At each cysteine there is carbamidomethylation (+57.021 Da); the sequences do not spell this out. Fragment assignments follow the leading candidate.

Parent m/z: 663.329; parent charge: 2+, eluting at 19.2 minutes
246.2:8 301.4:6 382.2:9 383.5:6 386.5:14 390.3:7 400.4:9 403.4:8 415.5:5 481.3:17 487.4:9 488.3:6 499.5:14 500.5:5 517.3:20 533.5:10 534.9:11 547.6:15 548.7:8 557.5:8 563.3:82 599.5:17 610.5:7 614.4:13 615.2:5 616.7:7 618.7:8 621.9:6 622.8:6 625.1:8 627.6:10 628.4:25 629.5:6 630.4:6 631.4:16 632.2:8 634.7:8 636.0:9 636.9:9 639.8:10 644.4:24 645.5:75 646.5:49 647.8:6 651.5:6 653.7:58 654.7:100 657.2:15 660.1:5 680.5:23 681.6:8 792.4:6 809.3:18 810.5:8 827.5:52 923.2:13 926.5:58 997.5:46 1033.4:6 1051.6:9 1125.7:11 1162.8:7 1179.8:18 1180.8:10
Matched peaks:
  403.4 y3
  517.3 y4
  680.5 y5
  827.5 y6
  926.5 y7
  997.5 y8
  534.9 y9 2+
  1125.7 y10
  563.3 y10 2+
  400.4 b5
  809.3 b8
  1051.6 b10
  1179.8 b11
  382.2 b5-H2O
  481.3 b6-H2O
  628.4 b7-H2O
  1162.8 b11-NH3
  301.4 a4
  654.7 prec-H2O 2+
  629.5 b7-H2O 13C
  681.6 y5 13C
  810.5 b8 13C
  1180.8 b11 13C
Match: SLGAAVM[Oxidation]YNQQK [0.99]
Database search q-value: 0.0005; Measured neutral mass: 1324.643 Da

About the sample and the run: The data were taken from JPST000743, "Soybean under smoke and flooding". Experimental condition: organism: Glycine max. Digestion was done with trypsin. Instrument for these spectra: LTQ Orbitrap. The fragment scans are low resolution (about ±0.5 m/z).